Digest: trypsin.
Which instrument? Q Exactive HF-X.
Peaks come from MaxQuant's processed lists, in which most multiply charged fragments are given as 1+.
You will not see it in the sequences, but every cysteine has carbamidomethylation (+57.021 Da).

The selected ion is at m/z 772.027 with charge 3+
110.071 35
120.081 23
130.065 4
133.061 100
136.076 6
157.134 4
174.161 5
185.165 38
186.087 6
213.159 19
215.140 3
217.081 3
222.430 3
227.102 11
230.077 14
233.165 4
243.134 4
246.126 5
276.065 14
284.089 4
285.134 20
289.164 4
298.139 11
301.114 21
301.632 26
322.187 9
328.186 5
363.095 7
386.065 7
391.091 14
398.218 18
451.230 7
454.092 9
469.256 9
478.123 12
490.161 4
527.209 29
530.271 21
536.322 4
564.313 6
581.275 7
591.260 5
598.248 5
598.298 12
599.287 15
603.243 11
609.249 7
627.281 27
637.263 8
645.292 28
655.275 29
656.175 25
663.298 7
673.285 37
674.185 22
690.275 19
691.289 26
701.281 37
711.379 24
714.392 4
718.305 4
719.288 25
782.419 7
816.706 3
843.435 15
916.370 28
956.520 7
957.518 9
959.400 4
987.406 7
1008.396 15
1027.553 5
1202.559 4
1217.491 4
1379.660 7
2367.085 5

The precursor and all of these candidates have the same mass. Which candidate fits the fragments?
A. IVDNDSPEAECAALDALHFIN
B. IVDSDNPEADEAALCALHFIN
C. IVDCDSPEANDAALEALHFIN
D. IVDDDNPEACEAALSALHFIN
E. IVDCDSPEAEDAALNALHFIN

Best fit: C
How many b and y ions match? 6 for A, 6 for B, 12 for C, 6 for D and 10 for E.

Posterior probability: 99%
Fragment annotation: 133.061 = y1, 185.165 = a2, 110.071 = Imm-H, 527.209 = internal PEAND, 916.370 = b8, 120.081 = Imm-F, 301.114 = internal AND, 530.271 = y4, 690.275 = b6, 213.159 = b2, 398.218 = internal LHF, 843.435 = y7, 391.091 = internal DCD, 478.123 = internal DCDS, 603.243 = b5, 298.139 = internal PEA, 322.187 = internal ALH, 957.518 = y8 isotope, 469.256 = internal ALHF, 956.520 = y8, 451.230 = internal EALH, 363.095 = internal CDS, 987.406 = b9, 598.248 = internal PEANDA, 328.186 = b3, 1027.553 = y9, 490.161 = internal VDCD, 714.392 = y6